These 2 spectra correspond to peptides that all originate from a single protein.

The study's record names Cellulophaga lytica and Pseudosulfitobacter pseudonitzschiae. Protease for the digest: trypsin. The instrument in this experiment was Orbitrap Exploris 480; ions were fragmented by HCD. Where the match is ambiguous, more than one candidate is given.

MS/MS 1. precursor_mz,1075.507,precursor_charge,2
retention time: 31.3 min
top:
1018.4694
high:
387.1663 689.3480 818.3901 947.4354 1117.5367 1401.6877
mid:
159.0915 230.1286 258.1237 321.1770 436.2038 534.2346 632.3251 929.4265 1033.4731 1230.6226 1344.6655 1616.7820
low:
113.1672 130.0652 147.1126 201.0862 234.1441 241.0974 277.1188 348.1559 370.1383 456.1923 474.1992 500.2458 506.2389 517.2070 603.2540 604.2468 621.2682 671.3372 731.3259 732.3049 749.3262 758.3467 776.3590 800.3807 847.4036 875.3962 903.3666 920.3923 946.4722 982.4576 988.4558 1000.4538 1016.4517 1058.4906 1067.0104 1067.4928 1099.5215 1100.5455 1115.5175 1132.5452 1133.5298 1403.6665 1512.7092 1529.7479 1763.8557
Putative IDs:
* WAEFSQGNLVAEEGPVDSSK (0.99)
Assigned peaks: y1 = 147.1126 | y2 = 234.1441 | y3 = 321.1770 | y4 = 436.2038 | y6 = 632.3251 | y7 = 689.3480 | y8 = 818.3901 | y9 = 947.4354 | y10 = 1018.4694 | y11 = 1117.5367 | y12 = 1230.6226 | y13 = 1344.6655 | y14 = 1401.6877 | y15 = 1529.7479 | y16 = 1616.7820 | y17 = 1763.8557 | y19^2+ = 982.4576 | b2 = 258.1237 | b3 = 387.1663 | b4 = 534.2346 | b5 = 621.2682 | b6 = 749.3262 | b8 = 920.3923 | b9 = 1033.4731 | b10 = 1132.5452 | y7-18 = 671.3372 | y8-18 = 800.3807 | y9-18 = 929.4265 | y10-18 = 1000.4538 | y11-18 = 1099.5215 | y15-17 = 1512.7092 | b5-18 = 603.2540 | b6-17 = 732.3049 | b8-17 = 903.3666 | b9-17 = 1016.4517 | b10-17 = 1115.5175 | a2 = 230.1286 | a4 = 506.2389 | int. AE = 201.0862 | int. EF = 277.1188 | int. AEF = 348.1559 | imm(W) = 159.0915

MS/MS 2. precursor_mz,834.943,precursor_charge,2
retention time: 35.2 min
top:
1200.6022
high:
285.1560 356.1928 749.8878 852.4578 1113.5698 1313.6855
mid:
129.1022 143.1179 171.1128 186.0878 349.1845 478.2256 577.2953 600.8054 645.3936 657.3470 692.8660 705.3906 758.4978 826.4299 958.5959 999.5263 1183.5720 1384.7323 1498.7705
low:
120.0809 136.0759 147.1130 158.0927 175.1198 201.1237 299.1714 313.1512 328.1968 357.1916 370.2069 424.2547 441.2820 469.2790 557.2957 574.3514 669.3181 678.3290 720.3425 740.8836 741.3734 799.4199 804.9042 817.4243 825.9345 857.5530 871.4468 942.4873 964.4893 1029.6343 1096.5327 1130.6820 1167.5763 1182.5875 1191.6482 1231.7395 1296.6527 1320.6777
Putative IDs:
* AVNALSNFFKVESSR (0.99)
Assigned peaks: y1 = 175.1198 | y3 = 349.1845 | y4 = 478.2256 | y5 = 577.2953 | y6 = 705.3906 | y7 = 852.4578 | y8 = 999.5263 | y9 = 1113.5698 | y10 = 1200.6022 | y10^2+ = 600.8054 | y11 = 1313.6855 | y11^2+ = 657.3470 | y12 = 1384.7323 | y12^2+ = 692.8660 | y13 = 1498.7705 | y13^2+ = 749.8878 | y14^2+ = 799.4199 | b2 = 171.1128 | b3 = 285.1560 | b4 = 356.1928 | b5 = 469.2790 | b8 = 817.4243 | b9 = 964.4893 | b11 = 1191.6482 | y1-17 = 158.0927 | y10-18 = 1182.5875 | y10-17 = 1183.5720 | y11-17 = 1296.6527 | y13-18^2+ = 740.8836 | y13-17^2+ = 741.3734 | a2 = 143.1179 | a4 = 328.1968 | a5 = 441.2820 | precursor-18^2+ = 825.9345 | precursor-17^2+ = 826.4299 | int. NA = 186.0878 | int. LS = 201.1237 | int. NAL = 299.1714 | imm(F) = 120.0809

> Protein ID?
DNA topoisomerase (ATP-hydrolyzing) (Celly_2985, F0RCS0, Cellulophaga lytica).

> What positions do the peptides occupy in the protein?
AVNALSNFFKVESSR (119-133), WAEFSQGNLVAEEGPVDSSK (139-158).

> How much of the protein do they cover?
covered=35; length=618 residues; coverage=6%